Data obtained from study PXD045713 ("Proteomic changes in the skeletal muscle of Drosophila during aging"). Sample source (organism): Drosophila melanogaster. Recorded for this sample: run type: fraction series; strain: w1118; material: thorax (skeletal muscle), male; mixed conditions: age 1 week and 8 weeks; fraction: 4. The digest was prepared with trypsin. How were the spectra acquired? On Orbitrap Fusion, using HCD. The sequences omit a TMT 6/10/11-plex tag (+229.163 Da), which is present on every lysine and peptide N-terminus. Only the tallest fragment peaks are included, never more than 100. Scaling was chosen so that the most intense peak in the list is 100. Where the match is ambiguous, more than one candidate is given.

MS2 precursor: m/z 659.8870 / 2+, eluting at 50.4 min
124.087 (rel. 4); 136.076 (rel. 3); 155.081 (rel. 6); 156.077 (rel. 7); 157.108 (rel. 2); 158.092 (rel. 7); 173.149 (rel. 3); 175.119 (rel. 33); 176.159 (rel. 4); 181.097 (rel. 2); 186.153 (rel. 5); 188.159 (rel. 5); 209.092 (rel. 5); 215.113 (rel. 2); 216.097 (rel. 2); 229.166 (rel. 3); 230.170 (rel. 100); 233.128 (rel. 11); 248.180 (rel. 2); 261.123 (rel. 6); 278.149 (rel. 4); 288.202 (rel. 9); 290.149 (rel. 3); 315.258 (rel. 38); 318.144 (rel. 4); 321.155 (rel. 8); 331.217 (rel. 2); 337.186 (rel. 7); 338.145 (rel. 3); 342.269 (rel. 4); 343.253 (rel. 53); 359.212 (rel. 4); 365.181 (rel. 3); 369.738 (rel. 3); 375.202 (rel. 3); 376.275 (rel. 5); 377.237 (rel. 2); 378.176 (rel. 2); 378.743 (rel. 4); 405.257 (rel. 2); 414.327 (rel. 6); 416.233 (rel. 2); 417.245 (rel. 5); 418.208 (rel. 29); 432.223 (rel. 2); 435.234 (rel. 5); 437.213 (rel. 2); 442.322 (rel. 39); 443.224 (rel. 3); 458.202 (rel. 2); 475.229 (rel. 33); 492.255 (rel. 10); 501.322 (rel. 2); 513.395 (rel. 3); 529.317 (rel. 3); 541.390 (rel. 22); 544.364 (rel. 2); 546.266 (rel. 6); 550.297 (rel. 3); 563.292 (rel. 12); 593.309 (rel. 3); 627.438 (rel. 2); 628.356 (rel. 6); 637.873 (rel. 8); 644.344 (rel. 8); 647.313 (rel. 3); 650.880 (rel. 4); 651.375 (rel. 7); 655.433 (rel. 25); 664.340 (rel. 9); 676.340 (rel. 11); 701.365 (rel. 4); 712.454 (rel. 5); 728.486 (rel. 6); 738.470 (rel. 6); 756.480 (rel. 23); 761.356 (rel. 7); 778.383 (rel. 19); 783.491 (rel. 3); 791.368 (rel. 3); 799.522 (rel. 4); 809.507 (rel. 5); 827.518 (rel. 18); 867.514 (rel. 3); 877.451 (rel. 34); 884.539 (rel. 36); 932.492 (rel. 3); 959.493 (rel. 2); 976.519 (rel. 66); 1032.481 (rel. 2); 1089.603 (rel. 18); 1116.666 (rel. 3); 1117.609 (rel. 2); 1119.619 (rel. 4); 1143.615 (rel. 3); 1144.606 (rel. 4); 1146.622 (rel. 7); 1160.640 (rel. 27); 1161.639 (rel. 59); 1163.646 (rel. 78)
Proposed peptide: IVVNTAGPYR
Reliability: 99%
Modifications: only the fixed ones; Precursor error: -1.0 ppm; Matched intensity: 65%; Backbone bonds with an ion: 8 of 9; Taxon: Drosophila melanogaster; Precursor neutral mass: 1317.759 Da; Order taken from the database: P8-Y9
Ion assignments:
- Y immonium, 136.076
- int. GP, 155.081
- y1-H2O+, 157.108
- y1-NH3+, 158.092
- y1+, 175.119
- int. NT, 216.097
- whole tag, 230.170
- int. PY-CO, 233.128
- int. PY, 261.123
- a1+, 315.258
- int. GPY, 318.144
- y2-NH3+, 321.155
- b1+, 343.253
- a2+, 414.327
- y3-NH3+, 418.208
- y3+, 435.234
- b2+, 442.322
- y4-NH3+, 475.229
- y4+, 492.255
- a3+, 513.395
- b3+, 541.390
- y5-NH3+, 546.266
- y5+, 563.292
- a4+, 627.438
- y6-NH3+, 647.313
- precursor-H2O++, 650.880
- precursor-NH3++, 651.375
- b4+, 655.433
- y6+, 664.340
- a5+, 728.486
- b5-H2O+, 738.470
- b5+, 756.480
- y7-NH3+, 761.356
- y7+, 778.383
- a6+, 799.522
- b6-H2O+, 809.507
- b6+, 827.518
- b7-NH3+, 867.514
- y8+, 877.451
- b7+, 884.539
- y9-NH3+, 959.493
- y9+, 976.519